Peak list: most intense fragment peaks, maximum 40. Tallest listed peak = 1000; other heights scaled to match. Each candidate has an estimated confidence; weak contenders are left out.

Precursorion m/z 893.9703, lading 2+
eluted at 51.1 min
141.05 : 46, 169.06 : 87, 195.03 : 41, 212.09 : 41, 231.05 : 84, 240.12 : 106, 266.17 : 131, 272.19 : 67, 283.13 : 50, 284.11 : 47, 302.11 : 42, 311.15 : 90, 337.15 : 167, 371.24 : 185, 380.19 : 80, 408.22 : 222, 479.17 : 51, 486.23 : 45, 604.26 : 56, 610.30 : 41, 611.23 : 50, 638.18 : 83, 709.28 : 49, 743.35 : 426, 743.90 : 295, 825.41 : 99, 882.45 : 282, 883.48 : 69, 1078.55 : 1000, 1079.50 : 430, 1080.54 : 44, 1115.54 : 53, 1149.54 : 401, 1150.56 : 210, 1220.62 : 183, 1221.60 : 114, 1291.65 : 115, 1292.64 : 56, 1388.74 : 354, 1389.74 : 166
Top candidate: TEAPPAAAPVPVAEDVPR
How sure: 99%
Mods: none; Elemental formula: C79H127N21O26; Monoisotopic mass: 1785.9261 Da; Precursor mass error: -0.0 ppm; Share of listed intensity explained: 72%; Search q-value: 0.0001; Measured neutral mass: 1785.926 Da
Fragment matches:
b2 231.05
y2 272.19
b3 302.11
y3 371.24
b5-NH3 479.17
y4 486.23
a7 610.30
b7 638.18
b8 709.28
y15++ 743.35
y8 882.45
y8 isotope 883.48
y10 1078.55
y10 isotope 1079.50
y11 1149.54
y11 isotope 1150.56
y12 1220.62
y12 isotope 1221.60
y13 1291.65
y13 isotope 1292.64
y14 1388.74
y14 isotope 1389.74

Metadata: Protease: trypsin. Precursor fragmentation: HCD. Fragment m/z values are accurate only to about 0.5.